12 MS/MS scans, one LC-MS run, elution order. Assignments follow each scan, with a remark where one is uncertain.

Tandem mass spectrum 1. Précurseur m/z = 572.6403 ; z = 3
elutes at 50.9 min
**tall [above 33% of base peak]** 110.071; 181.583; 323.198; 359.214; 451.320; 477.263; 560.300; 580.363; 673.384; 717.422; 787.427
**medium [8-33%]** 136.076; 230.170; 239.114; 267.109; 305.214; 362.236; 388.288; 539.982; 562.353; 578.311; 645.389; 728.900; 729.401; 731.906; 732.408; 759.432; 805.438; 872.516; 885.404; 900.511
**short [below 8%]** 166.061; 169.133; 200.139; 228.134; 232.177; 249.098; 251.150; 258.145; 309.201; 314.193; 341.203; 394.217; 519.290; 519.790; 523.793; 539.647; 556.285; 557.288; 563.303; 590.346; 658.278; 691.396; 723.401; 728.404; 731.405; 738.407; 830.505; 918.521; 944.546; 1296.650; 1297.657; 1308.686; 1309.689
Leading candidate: [+304.2071]-GDT[+79.9663]INIHEK[+304.2071] isolated at M+1, 99%
Precursor neutral mass: 1714.899 Da (M+1 peak) | Stretches of unproven order: none
Ions assigned: 110.07 = H immonium | 580.36 = y2 | 451.32 = y1 | 787.43 = b5-H3PO4 | 560.30 = b3-H3PO4 | 717.42 = y3 | 359.21 = y3(2+) | 477.26 = b2 | 673.38 = b4-H3PO4 | 305.21 = whole tag | 900.51 = b6-H3PO4 | 267.11 = HE internal | 539.98 = precursor-H3PO4(3+)+i | 562.35 = y2-H2O | 885.40 = b5 | 362.24 = b1 | 239.11 = HE-CO internal | 251.15 = IH internal | 200.14 = IN-CO internal | 830.51 = y4 | 228.13 = IN internal | 539.65 = precursor-H3PO4(3+) | 249.10 = HE-H2O internal | 519.79 = b7-H3PO4(2+)+i | 658.28 = b3 | 944.55 = y5 | 519.29 = b7-H3PO4(2+)

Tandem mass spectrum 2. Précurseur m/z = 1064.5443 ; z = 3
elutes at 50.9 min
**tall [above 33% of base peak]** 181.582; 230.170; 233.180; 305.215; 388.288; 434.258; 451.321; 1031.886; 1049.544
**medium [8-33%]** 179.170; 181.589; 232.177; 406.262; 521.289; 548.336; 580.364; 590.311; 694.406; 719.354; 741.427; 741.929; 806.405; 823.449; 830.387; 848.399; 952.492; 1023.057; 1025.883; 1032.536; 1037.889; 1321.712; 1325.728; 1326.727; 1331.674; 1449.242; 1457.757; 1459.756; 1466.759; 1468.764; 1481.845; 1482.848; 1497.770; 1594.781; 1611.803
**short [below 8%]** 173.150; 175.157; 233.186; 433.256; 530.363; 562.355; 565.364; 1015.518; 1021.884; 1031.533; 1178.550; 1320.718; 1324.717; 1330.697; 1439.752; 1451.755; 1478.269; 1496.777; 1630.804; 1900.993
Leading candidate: [+304.2071]-ESS[+79.9663]EETK[+304.2071]DDK[+304.2071]PEENEK[+304.2071] isolated at M+1, 95%
Precursor neutral mass: 3190.611 Da (M+1 peak) | Stretches of unproven order: S3-D9
Ions assigned: 305.22 = whole tag | 1049.54 = y6 | 434.26 = b1 | 451.32 = y1 | 694.41 = y3 | 590.31 = b3-H3PO4 | 1482.85 = y7+i | 741.93 = y7(2+)+i | 580.36 = y2 | 741.43 = y7(2+) | 1611.80 = b9-H3PO4 | 1481.85 = y7 | 521.29 = b2 | 823.45 = y4 | 406.26 = a1 | 719.35 = b4-H3PO4 | 848.40 = b5-H3PO4 | 952.49 = y5 | 806.41 = b9-H3PO4(2+) | 1497.77 = b8-H3PO4+i | 1496.78 = b8-H3PO4 | 562.36 = y2-H2O

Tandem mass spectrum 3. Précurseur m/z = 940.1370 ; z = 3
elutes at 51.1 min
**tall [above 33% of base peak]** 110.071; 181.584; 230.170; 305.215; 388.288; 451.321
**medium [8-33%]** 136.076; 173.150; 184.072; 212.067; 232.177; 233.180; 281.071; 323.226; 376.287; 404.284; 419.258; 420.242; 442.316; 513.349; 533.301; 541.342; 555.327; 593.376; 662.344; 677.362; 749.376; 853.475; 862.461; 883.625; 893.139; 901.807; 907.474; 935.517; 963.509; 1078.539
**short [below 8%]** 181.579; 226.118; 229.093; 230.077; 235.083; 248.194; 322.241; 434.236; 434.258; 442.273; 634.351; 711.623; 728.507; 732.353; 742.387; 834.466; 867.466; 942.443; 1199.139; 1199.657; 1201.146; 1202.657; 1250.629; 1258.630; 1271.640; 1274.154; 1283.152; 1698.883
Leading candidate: [+304.2071]-NNESLTN[+0.9840]T[+79.9663]SGDDTSNK[+304.2071]K[+304.2071], 60%; [+304.2071]-NNESLTNTS[+79.9663]GDDTSNK[+304.2071]K[+304.2071] isolated at M+1, 10%; [+304.2071]-NNESLTNT[+79.9663]SGDDTSN[+0.9840]K[+304.2071]K[+304.2071], 10%; [+304.2071]-NNESLTNT[+79.9663]SGDDTSNK[+304.2071]K[+304.2071] isolated at M+1, 5%
Precursor neutral mass: 2817.389 Da
Ions assigned (best match): 305.22 = whole tag | 451.32 = y1 | 749.38 = b4 | 419.26 = b1 | 662.34 = b3 | 862.46 = b5 | 442.32 = y2(2+) | 1078.54 = b7 | 963.51 = b6 | 883.63 = y2 | 533.30 = b2 | 907.47 = precursor-H3PO4(3+) | 593.38 = y5(2+) | 935.52 = a6 | 834.47 = a5 | 634.35 = a3 | 732.35 = b4-NH3

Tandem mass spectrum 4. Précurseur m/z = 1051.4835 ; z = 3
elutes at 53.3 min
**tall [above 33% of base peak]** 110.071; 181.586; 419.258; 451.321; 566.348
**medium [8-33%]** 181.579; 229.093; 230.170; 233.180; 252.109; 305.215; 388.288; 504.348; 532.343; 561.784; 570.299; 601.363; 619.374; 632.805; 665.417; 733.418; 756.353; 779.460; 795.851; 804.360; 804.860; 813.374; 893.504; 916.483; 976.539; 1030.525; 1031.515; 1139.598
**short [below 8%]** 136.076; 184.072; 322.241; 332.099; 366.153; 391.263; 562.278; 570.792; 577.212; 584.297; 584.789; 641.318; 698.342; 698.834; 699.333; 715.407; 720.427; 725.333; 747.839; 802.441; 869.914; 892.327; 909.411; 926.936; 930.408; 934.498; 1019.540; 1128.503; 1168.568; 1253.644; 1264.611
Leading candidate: [+304.2071]-NLSNS[+79.9663]NNHNNNNINYM[+15.9949]NNVDK[+304.2071] isolated at M+1, 98%
Precursor neutral mass: 3151.429 Da (M+1 peak) | Stretches of unproven order: S5-N7, H8-M16
Ions assigned: 451.32 = y1 | 566.35 = y2 | 419.26 = b1 | 110.07 = H immonium | 305.22 = whole tag | 532.34 = b2 | 665.42 = y3 | 252.11 = NH internal | 779.46 = y4 | 733.42 = b4 | 1139.60 = y7-CH4SO | 619.37 = b3 | 893.50 = y5 | 976.54 = y6-CH4SO | 916.48 = b6-H3PO4 | 1030.53 = b7-H3PO4 | 504.35 = a2 | 601.36 = b3-H2O | 229.09 = NN internal | 802.44 = b5-H3PO4 | 1253.64 = y8-CH4SO | 136.08 = Y immonium | 366.15 = NNH internal | 715.41 = b4-H2O | 698.34 = b10-H3PO4(2+) | 584.30 = b8-H3PO4(2+) | 641.32 = b9-H3PO4(2+) | 1128.50 = b7 | 391.26 = a1

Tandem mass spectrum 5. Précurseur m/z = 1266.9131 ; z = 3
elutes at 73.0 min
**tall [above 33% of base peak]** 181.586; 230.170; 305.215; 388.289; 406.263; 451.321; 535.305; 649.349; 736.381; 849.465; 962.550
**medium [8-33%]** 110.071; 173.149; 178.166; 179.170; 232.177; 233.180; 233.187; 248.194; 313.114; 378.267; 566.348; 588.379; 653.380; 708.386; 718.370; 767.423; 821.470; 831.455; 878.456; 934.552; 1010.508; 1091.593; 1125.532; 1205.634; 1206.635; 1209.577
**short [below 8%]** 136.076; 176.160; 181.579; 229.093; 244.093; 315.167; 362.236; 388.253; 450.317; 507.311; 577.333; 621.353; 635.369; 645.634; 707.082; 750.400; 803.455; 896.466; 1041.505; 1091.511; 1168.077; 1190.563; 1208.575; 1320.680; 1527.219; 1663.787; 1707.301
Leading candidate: [+304.2071]-TENSLLENNS[+79.9663]NENK[+304.2071]SET[+79.9663]DNENSDK[+304.2071] isolated at M+1, 45%; [+304.2071]-TENSLLENNSNENK[+304.2071]S[+79.9663]ET[+79.9663]DNENSDK[+304.2071] isolated at M+1, 30%; [+304.2071]-TENSLLENNS[+79.9663]NENK[+304.2071]S[+79.9663]ETDNENSDK[+304.2071] isolated at M+1, 15%
Localization is not certain.
Precursor neutral mass: 3797.717 Da (M+1 peak)
Ions assigned (best match): 305.22 = whole tag | 451.32 = y1 | 736.38 = b4 | 849.47 = b5 | 649.35 = b3 | 406.26 = b1 | 535.31 = b2 | 962.55 = b6 | 653.38 = y3 | 566.35 = y2 | 1010.51 = y6 | 767.42 = y4 | 821.47 = a5 | 1091.59 = b7 | 708.39 = a4 | 718.37 = b4-H2O | 831.46 = b5-H2O | 378.27 = a1 | 1206.64 = b8+i | 1125.53 = y7 | 1209.58 = y8-H3PO4+i | 1205.63 = b8 | 934.55 = a6 | 878.46 = y5-H2O | 621.35 = a3 | 635.37 = y3-H2O | 896.47 = y5 | 244.09 = EN internal | 1208.58 = y8-H3PO4 | 229.09 = NN internal | 507.31 = a2 | 750.40 = y4-NH3 | 315.17 = NSL internal

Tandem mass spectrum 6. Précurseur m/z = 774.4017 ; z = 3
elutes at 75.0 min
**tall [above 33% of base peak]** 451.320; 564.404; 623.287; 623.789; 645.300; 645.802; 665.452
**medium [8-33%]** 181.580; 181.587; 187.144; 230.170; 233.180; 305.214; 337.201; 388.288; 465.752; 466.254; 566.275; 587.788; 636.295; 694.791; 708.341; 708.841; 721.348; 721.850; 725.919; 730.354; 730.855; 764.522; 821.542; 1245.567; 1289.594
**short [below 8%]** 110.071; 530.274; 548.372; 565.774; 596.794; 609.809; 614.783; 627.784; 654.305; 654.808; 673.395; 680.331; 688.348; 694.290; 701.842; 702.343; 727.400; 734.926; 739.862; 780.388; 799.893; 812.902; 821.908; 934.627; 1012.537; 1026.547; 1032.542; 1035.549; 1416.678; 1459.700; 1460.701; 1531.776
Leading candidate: [+304.2071]-PRDSTS[+79.9663]EDDIGVTIK[+304.2071], 60%; [+304.2071]-PRDS[+79.9663]TSEDDIGVTIK[+304.2071], 20%; [+304.2071]-PRDST[+79.9663]SEDDIGVTIK[+304.2071], 15%
Localization is not certain.
Precursor neutral mass: 2320.183 Da
Ions assigned (best match): 451.32 = y1 | 645.80 = b9-H3PO4(2+)+i | 665.45 = y3 | 645.30 = b9-H3PO4(2+) | 564.40 = y2 | 730.86 = b11-H3PO4(2+)+i | 305.21 = whole tag | 821.54 = y5 | 730.35 = b11-H3PO4(2+) | 1289.59 = b9-H3PO4 | 337.20 = b3(2+) | 587.79 = b8-H3PO4(2+) | 466.25 = b6-H3PO4(2+)+i | 465.75 = b6-H3PO4(2+) | 764.52 = y4 | 694.29 = b9(2+) | 702.34 = b10-H3PO4(2+)+i | 673.40 = b3 | 1460.70 = b11-H3PO4+i | 934.63 = y6 | 530.27 = b7-H3PO4(2+) | 701.84 = b10-H3PO4(2+) | 1459.70 = b11-H3PO4

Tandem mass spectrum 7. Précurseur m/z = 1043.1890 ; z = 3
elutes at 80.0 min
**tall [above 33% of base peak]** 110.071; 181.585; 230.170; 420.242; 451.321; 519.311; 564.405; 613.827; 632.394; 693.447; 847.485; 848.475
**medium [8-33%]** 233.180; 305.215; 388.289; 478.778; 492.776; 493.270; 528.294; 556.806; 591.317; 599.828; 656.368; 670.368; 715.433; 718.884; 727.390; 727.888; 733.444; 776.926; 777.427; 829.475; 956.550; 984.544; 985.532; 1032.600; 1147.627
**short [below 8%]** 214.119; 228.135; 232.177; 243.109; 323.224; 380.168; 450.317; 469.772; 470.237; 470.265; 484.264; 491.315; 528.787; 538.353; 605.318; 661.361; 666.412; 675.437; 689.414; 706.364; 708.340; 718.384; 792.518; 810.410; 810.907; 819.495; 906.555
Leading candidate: [+304.2071]-DVITNHAGNINVNS[+79.9663]EN[+0.9840]GSNVEIK[+304.2071], 45%; [+304.2071]-DVITNHAGNINVN[+0.9840]S[+79.9663]ENGSNVEIK[+304.2071], 25%; [+304.2071]-DVITNHAGNINVNSENGS[+79.9663]NVEIK[+304.2071] isolated at M+1, 10%
Precursor neutral mass: 3126.545 Da
Ions assigned (best match): 451.32 = y1 | 847.49 = b5 | 110.07 = H immonium | 420.24 = b1 | 632.39 = b3 | 693.45 = y3 | 519.31 = b2 | 564.41 = y2 | 613.83 = b9(2+) | 492.78 = b6(2+) | 727.89 = b11(2+)+i | 305.22 = whole tag | 556.81 = b8(2+) | 528.29 = b7(2+) | 727.39 = b11(2+) | 733.44 = b4 | 829.48 = b5-H2O | 1032.60 = y7-H2O | 984.54 = b6 | 715.43 = b4-H2O | 956.55 = a6 | 670.37 = b10(2+) | 1147.63 = y8-H2O | 777.43 = b12(2+)+i | 718.88 = b11-NH3(2+) | 776.93 = b12(2+) | 792.52 = y4 | 380.17 = NHAG internal | 675.44 = y3-H2O | 819.50 = a5 | 718.38 = b11-H2O(2+) | 214.12 = NV internal | 484.26 = b6-NH3(2+) | 906.56 = y5 | 228.14 = NI internal | 491.32 = a2 | 605.32 = b9-NH3(2+) | 243.11 = AGN internal | 661.36 = b10-H2O(2+)

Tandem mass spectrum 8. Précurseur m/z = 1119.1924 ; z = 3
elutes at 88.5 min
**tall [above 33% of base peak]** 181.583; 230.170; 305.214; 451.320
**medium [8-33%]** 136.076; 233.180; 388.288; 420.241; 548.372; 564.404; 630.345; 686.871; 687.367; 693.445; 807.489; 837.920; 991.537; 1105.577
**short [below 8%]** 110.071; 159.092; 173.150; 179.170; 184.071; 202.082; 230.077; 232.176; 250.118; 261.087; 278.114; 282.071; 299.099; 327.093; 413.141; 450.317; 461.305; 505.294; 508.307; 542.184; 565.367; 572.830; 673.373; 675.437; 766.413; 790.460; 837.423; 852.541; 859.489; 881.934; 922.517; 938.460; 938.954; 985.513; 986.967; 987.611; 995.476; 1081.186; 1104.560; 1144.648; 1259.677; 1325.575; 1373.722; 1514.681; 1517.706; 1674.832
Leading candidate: [+304.2071]-DK[+304.2071]YEN[+0.9840]NWDS[+79.9663]NNYNSDNEIK[+304.2071], 85%
Precursor neutral mass: 3354.555 Da | Stretches of unproven order: W7-D8, S9-S14
Ions assigned: 451.32 = y1 | 305.21 = whole tag | 564.40 = y2 | 420.24 = b1 | 807.49 = y4 | 837.92 = b8(2+) | 136.08 = Y immonium | 687.37 = b6(2+) | 1105.58 = y7-H2O | 693.45 = y3 | 630.35 = b5(2+) | 991.54 = y6-H2O | 250.12 = NY-CO internal | 675.44 = y3-H2O | 1259.68 = b5 | 987.61 = a3 | 1674.83 = b8 | 922.52 = y5 | 1144.65 = b4 | 1373.72 = b6 | 508.31 = b3(2+) | 159.09 = W immonium | 852.54 = b2 | 278.11 = NY internal | 184.07 = NS-H2O internal | 230.08 = N[+0.9840]N internal | 790.46 = y4-NH3 | 572.83 = b4(2+) | 202.08 = NS internal

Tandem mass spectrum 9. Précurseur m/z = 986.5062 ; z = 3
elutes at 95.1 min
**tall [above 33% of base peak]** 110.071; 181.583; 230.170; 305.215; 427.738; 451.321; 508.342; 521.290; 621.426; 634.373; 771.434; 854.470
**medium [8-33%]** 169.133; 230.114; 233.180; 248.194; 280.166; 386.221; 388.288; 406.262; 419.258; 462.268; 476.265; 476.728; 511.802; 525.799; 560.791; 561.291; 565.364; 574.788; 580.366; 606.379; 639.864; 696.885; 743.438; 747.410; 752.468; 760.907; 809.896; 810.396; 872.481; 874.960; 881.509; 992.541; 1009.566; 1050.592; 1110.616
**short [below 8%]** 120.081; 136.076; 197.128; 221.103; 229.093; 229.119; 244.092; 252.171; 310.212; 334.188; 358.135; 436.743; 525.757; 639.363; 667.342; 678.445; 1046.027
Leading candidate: [+304.2071]-TDIHT[+79.9663]PVLNNEVETQEMLGK[+304.2071] isolated at M+1, 99%
Precursor neutral mass: 2956.497 Da (M+1 peak) | Stretches of unproven order: P6-V7, L8-E11, V12-E13
Ions assigned: 508.34 = y2 | 521.29 = b2 | 854.47 = b5-H3PO4 | 451.32 = y1 | 621.43 = y3 | 305.22 = whole tag | 427.74 = b5-H3PO4(2+) | 634.37 = b3 | 110.07 = H immonium | 771.43 = b4 | 752.47 = y4 | 574.79 = b7(2+) | 476.27 = b6-H3PO4(2+) | 760.91 = b11-H3PO4(2+) | 169.13 = PV-CO internal | 881.51 = y5 | 476.73 = b5(2+) | 1110.62 = y7 | 810.40 = b11(2+)+i | 525.80 = b7-H3PO4(2+) | 639.86 = b9-H3PO4(2+)+i | 809.90 = b11(2+) | 743.44 = a4 | 406.26 = b1 | 386.22 = b4(2+) | 992.54 = y6-NH3 | 230.11 = TQ internal | 874.96 = b13-H3PO4(2+) | 1050.59 = b7-H3PO4 | 1009.57 = y6 | 606.38 = a3 | 229.09 = NN internal | 197.13 = PV internal | 310.21 = PVL internal | 244.09 = NE internal | 639.36 = b9-H3PO4(2+) | 229.12 = DI internal | 667.34 = PVLNNE internal | 358.14 = NNE internal

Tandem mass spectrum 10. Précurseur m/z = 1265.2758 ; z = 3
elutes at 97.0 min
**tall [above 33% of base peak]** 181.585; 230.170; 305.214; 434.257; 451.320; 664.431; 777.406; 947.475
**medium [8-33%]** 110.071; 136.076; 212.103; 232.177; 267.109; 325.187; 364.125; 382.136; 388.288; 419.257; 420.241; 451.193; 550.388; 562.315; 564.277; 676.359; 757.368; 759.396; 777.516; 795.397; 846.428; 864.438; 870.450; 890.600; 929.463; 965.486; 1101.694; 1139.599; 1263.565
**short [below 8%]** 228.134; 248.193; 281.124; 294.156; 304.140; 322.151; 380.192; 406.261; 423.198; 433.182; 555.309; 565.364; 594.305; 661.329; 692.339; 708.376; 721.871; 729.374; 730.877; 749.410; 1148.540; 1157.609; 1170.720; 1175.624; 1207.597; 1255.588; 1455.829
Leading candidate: [+304.2071]-EQNTSTPLPS[+79.9663]HEIQTESM[+15.9949]NS[+79.9663]PNLLNVK[+304.2071] isolated at M+1, 50%; [+304.2071]-EQNTSTPLPSHEIQTES[+79.9663]M[+15.9949]NS[+79.9663]PNLLNVK[+304.2071] isolated at M+1, 20%; [+304.2071]-EQNTST[+79.9663]PLPSHEIQTESM[+15.9949]NS[+79.9663]PNLLNVK[+304.2071] isolated at M+1, 10%; [+304.2071]-EQNTSTPLPSHEIQT[+79.9663]ESM[+15.9949]NS[+79.9663]PNLLNVK[+304.2071] isolated at M+1, 10%
Localization is not certain.
Precursor neutral mass: 3792.806 Da (M+1 peak)
Ions assigned (best match): 451.32 = y1 | 947.48 = b6-H2O | 664.43 = y3 | 305.21 = whole tag | 434.26 = b1 | 777.41 = b4 | 550.39 = y2 | 110.07 = H immonium | 1101.69 = y7 | 676.36 = b3 | 777.52 = y4 | 562.32 = b2 | 212.10 = PN internal | 267.11 = HE internal | 846.43 = b5-H2O | 890.60 = y5 | 965.49 = b6 | 325.19 = PNL internal | 759.40 = b4-H2O | 864.44 = b5 | 749.41 = a4 | 228.13 = NL internal | 406.26 = a1 | 1157.61 = b8-H2O | 1170.72 = y8-H3PO4 | 1175.62 = b8 | 380.19 = HEI internal

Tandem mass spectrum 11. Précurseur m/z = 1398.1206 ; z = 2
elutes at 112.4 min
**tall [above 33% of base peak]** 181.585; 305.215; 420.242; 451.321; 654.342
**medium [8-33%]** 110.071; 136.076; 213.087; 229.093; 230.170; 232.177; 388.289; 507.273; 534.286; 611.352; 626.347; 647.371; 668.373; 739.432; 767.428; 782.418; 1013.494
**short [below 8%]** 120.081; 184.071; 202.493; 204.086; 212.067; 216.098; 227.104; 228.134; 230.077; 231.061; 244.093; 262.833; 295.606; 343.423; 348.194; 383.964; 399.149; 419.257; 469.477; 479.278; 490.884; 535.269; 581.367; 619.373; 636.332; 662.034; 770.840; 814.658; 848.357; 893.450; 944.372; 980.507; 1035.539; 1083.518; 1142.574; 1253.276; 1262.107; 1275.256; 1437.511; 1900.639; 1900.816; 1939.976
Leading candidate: [+304.2071]-DSFLMDS[+79.9663]VDNNFDQNGC[+57.0215]K[+304.2071] isolated at M+1, 90%
Precursor neutral mass: 2794.227 Da (M+1 peak) | Stretches of unproven order: M5-D6, S7-Q14
Ions assigned: 451.32 = y1 | 420.24 = b1 | 305.22 = whole tag | 654.34 = b3 | 507.27 = b2 | 626.35 = a3 | 767.43 = b4 | 668.37 = y3 | 1013.49 = b6 | 782.42 = y4 | 739.43 = a4 | 611.35 = y2 | 893.45 = y5-NH3 | 636.33 = b3-H2O | 479.28 = a2 | 120.08 = F immonium | 348.19 = SFL internal

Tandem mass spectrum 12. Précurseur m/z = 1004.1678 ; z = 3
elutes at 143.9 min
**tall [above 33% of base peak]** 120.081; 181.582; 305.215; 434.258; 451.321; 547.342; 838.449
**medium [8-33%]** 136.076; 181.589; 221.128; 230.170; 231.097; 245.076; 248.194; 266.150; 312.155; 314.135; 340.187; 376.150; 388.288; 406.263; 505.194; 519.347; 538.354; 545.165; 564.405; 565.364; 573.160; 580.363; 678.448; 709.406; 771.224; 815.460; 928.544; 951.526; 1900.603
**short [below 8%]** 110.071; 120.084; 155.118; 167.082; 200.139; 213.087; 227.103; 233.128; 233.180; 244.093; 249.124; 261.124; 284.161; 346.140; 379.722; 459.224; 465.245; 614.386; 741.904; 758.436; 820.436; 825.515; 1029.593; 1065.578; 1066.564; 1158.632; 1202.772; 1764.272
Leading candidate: [+304.2071]-EIPNGITETFES[+79.9663]IENIEEEK[+304.2071] isolated at M+1, 60%; [+304.2071]-EIPNGITET[+79.9663]FESIENIEEEK[+304.2071] isolated at M+1, 40%
Localization is not certain.
Precursor neutral mass: 3009.482 Da (M+1 peak)
Ions assigned (best match): 451.32 = y1 | 547.34 = b2 | 434.26 = b1 | 838.45 = y4 | 305.22 = whole tag | 120.08 = F immonium | 815.46 = b5 | 580.36 = y2 | 928.54 = b6 | 709.41 = y3 | 951.53 = y5 | 231.10 = TE internal | 545.17 = TFES[+79.9663] internal | 406.26 = a1 | 221.13 = TF-CO internal | 519.35 = a2 | 213.09 = TE-H2O internal | 758.44 = b4 | 244.09 = EN internal | 1158.63 = b8 | 1065.58 = y6 | 1029.59 = b7 | 249.12 = TF internal | 820.44 = y4-H2O

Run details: organism=Plasmodium falciparum 3D7. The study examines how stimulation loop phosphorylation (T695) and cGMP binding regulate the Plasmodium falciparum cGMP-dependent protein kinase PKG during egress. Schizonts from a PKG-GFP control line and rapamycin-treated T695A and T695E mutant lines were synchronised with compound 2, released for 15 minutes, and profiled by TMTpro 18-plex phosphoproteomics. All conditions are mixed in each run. Recorded for this sample: strain: 3D7; material: schizonts; treatment: compound 2 for 2 h then washout for 15 min; extract: phosphopeptides (SMOAC TiO2 and Fe-NTA), high pH reversed-phase fraction; tmt mix: PKG-GFP control, pkg T695A and pkg T695E lines (rapamycin treated), 3 biological x 2 technical replicates; fraction: 4. The sample was digested using trypsin. Tandem mass spectra were obtained on Orbitrap Eclipse by means of HCD fragmentation.